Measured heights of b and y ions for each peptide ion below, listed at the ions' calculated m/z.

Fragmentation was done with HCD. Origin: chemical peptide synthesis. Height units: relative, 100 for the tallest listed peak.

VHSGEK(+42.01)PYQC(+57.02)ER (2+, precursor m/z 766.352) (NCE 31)
m/z 175.119: 5.0 [y1]
m/z 237.135: 66.0 [b2]
m/z 324.167: 16.0 [b3]
m/z 510.231: 6.0 [b5]
m/z 592.251: 3.0 [y4]
m/z 680.336: 13.0 [b6]
m/z 716.817: 42.0 [y11^2]
m/z 755.314: 1.0 [y5]
m/z 852.367: 46.0 [y6]
m/z 1022.472: 17.0 [y7]
m/z 1151.515: 5.0 [y8]
m/z 1208.536: 38.0 [y9]
m/z 1295.568: 100.0 [y10]

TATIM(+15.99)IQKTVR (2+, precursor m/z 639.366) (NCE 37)
m/z 173.092: 68.8 [b2]
m/z 175.119: 73.4 [y1]
m/z 274.140: 50.0 [b3]
m/z 274.187: 4.7 [y2]
m/z 375.235: 25.0 [y3]
m/z 446.258: 28.1 [y7^2]
m/z 452.252: 9.4 [b8^2]
m/z 502.800: 10.9 [y8^2]
m/z 503.330: 32.8 [y4]
m/z 553.324: 12.5 [y9^2]
m/z 631.389: 70.3 [y5]
m/z 744.473: 100.0 [y6]
m/z 891.508: 40.6 [y7]
m/z 1004.592: 15.6 [y8]
m/z 1105.640: 4.7 [y9]

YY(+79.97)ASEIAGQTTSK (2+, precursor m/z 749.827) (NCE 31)
m/z 147.113: 6.0 [y1]
m/z 234.145: 9.0 [y2]
m/z 335.193: 11.0 [y3]
m/z 407.100: 100.0 [b2]
m/z 436.240: 17.0 [y4]
m/z 478.137: 46.0 [b3]
m/z 564.299: 6.0 [y5]
m/z 565.169: 13.0 [b4]
m/z 621.320: 44.0 [y6]
m/z 692.357: 67.0 [y7]
m/z 694.212: 14.0 [b5]
m/z 805.441: 41.0 [y8]
m/z 807.296: 6.0 [b6]
m/z 878.333: 2.0 [b7]
m/z 934.484: 21.0 [y9]
m/z 1021.516: 38.0 [y10]
m/z 1063.413: 1.0 [b9]
m/z 1092.553: 68.0 [y11]
m/z 1335.583: 13.0 [y12]

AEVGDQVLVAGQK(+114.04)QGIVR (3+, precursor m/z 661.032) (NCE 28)
m/z 175.119: 11.0 [y1]
m/z 201.087: 100.0 [b2]
m/z 274.187: 11.0 [y2]
m/z 300.155: 10.0 [b3]
m/z 357.177: 2.0 [b4]
m/z 387.271: 3.0 [y3]
m/z 407.748: 4.0 [y6^2]
m/z 444.293: 19.0 [y4]
m/z 471.778: 4.0 [y7^2]
m/z 472.204: 2.0 [b5]
m/z 500.288: 14.0 [y8^2]
m/z 535.807: 29.0 [y9^2]
m/z 572.352: 21.0 [y5]
m/z 585.341: 22.0 [y10^2]
m/z 600.262: 4.0 [b6]
m/z 641.883: 31.0 [y11^2]
m/z 691.417: 16.0 [y12^2]
m/z 699.331: 6.0 [b7]
m/z 755.447: 6.0 [y13^2]
m/z 812.415: 4.0 [b8]
m/z 812.960: 11.0 [y14^2]
m/z 814.489: 15.0 [y6]
m/z 841.471: 53.0 [y15^2]
m/z 891.005: 42.0 [y16^2]
m/z 911.483: 2.0 [b9]
m/z 942.548: 8.0 [y7]
m/z 955.526: 2.0 [y17^2]
m/z 982.520: 3.0 [b10]
m/z 999.569: 52.0 [y8]
m/z 1070.607: 67.0 [y9]
m/z 1169.675: 34.0 [y10]
m/z 1282.759: 24.0 [y11]
m/z 1381.827: 3.0 [y12]

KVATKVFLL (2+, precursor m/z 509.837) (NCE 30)
m/z 132.102: 16.3 [y1]
m/z 228.171: 23.3 [b2]
m/z 245.186: 41.9 [y2]
m/z 299.208: 41.9 [b3]
m/z 387.747: 11.6 [b7^2]
m/z 392.254: 4.7 [y3]
m/z 400.255: 41.9 [b4]
m/z 444.289: 55.8 [b8^2]
m/z 528.350: 14.0 [b5]
m/z 619.418: 9.3 [y5]
m/z 627.419: 23.3 [b6]
m/z 720.465: 16.3 [y6]
m/z 774.487: 25.6 [b7]
m/z 791.503: 100.0 [y7]
m/z 887.571: 14.0 [b8]
m/z 890.571: 44.2 [y8]